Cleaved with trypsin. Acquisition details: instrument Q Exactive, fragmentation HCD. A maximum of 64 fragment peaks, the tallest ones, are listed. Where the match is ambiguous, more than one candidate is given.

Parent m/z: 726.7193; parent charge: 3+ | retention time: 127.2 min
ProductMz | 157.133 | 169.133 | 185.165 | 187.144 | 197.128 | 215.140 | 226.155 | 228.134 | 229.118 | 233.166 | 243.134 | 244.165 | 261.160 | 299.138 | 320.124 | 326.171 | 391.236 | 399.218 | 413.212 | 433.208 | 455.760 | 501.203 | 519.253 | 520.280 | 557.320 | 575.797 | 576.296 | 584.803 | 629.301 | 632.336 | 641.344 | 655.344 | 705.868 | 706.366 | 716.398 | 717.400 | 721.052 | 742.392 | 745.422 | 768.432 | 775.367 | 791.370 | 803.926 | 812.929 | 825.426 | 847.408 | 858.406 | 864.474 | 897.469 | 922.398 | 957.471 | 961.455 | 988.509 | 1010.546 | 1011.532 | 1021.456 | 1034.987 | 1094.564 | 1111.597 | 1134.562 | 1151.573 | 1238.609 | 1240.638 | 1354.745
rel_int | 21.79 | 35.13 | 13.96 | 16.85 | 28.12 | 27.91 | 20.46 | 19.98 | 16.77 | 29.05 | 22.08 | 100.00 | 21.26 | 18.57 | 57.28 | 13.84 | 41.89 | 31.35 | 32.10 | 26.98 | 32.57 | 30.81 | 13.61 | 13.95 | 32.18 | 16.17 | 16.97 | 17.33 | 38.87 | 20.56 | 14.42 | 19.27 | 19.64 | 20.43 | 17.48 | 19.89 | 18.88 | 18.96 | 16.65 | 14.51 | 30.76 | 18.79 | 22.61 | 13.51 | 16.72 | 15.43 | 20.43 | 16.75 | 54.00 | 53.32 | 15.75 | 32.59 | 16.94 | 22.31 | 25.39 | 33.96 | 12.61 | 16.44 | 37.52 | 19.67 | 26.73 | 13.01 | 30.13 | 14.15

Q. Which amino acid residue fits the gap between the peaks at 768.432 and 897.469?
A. For a gap of 129.037, the match is glutamate (E), with residue mass 129.043.

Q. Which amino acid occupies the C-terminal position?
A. Lysine [K].

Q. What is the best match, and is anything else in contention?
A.
#1 NRDDKPVLETIEITYFPK (firm)

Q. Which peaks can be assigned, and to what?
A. 169.133 [PV-CO internal]; 187.144 [TI-CO internal]; 197.128 [PV internal]; 215.140 [TI internal]; 226.155 [y2-H2O+]; 243.134 [LE internal]; 244.165 [y2+]; 391.236 [y3+]; 413.212 [b7++]; 501.203 [b4+]; 575.797 [b10-H2O++]; 576.296 [b10-NH3++]; 584.803 [b10++]; 629.301 [b5+]; 632.336 [b11-H2O++]; 641.344 [b11++]; 655.344 [y5+]; 705.868 [b12++]; 706.366 [b12++ isotope]; 721.052 [parent-NH3+++]; 768.432 [y6+]; 803.926 [b14-H2O++]; 812.929 [b14++]; 825.426 [b7+]; 897.469 [y7+]; 1010.546 [y8+]; 1094.564 [y9-NH3+]; 1111.597 [y9+]; 1151.573 [b10-NH3+]; 1240.638 [y10+]

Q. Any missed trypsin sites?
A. 1, after R2.

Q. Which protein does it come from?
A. HupH hydrogenase expression protein C-terminal domain-containing protein (aq_669, O66900), residues 80 to 97.